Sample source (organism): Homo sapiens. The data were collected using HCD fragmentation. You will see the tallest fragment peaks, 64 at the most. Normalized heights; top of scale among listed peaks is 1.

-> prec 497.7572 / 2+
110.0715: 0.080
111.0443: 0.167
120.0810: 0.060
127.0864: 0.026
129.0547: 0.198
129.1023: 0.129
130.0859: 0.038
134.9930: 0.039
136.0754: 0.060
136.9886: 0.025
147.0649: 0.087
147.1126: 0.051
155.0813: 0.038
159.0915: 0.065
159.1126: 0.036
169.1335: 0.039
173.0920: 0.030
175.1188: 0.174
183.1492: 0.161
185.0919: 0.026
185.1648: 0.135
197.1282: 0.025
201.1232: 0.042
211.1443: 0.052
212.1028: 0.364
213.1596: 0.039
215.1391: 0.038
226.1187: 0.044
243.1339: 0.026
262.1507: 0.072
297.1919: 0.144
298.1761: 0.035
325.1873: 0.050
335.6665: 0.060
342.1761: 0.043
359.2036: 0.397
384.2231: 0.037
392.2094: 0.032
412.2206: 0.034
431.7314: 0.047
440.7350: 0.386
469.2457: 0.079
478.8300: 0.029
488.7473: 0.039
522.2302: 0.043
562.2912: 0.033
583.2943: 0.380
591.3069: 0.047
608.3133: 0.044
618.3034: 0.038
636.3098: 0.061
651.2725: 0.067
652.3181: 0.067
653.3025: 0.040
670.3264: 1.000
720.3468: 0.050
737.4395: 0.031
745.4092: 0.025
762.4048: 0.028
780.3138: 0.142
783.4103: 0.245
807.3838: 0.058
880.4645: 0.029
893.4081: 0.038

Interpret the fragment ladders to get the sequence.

From precursor m/z 497.7572 and charge 2+, the neutral mass comes to 993.500 Da.

y series, C-terminal residue first, counted from water plus a proton (19.018):
y1 175.1188: +156.1010 = R
y2 262.1507: +87.0319 = S
y3 359.2036: +97.0529 = P
y5 583.2943: +224.0907 = possibly H + S (order not shown)
y6 670.3264: +87.0321 = S
y7 783.4103: +113.0839 = L/I
y8 880.4645: +97.0542 = P
Intact peptide (MH+) less the final y ion: 114.04 = a gap consistent with N, or G + G

b series (read from the N-terminus; start 1.007, a proton):
b? 212.1028: +211.0955 = possibly N + P (order not shown)
b? 325.1873: +113.0845 = L/I
b? 412.2206: +87.0333 = S
b? 636.3098: +224.0892 = possibly H + S (order not shown)
Subtract the last b ion from the whole peptide (MH+, less water): 340.19 = residues left unassigned

These singly charged ions give only part of the sequence: [114.04]PLS[224.0892]PSR. L is written for L/I.

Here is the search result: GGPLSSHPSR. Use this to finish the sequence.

- GG: calculated 114.043, observed 114.04
- SH: calculated 224.091, observed 224.0892
Calculated mass 993.499 Da; observed 993.500 Da.

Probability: 99%
Fragment matches: immonium H = 110.0715; int GP-CO = 127.0864; int GP = 155.0813; y1 = 175.1188; int PL-CO = 183.1492; int PS = 185.0919; int LS = 201.1232; int PL = 211.1443; b3 = 212.1028; y2 = 262.1507; a4 = 297.1919; int PLS = 298.1761; b4 = 325.1873; y6 2+ = 335.6665; y3-NH3 = 342.1761; y3 = 359.2036; a5 = 384.2231; y7 2+ = 392.2094; b5 = 412.2206; y8-H2O 2+ = 431.7314; y8 2+ = 440.7350; y9 2+ = 469.2457; prec-H2O 2+ = 488.7473; y5 = 583.2943; a7 = 608.3133; b7-H2O = 618.3034; b7 = 636.3098; y6-H2O = 652.3181; y6-NH3 = 653.3025; y6 = 670.3264; y7 = 783.4103; y8 = 880.4645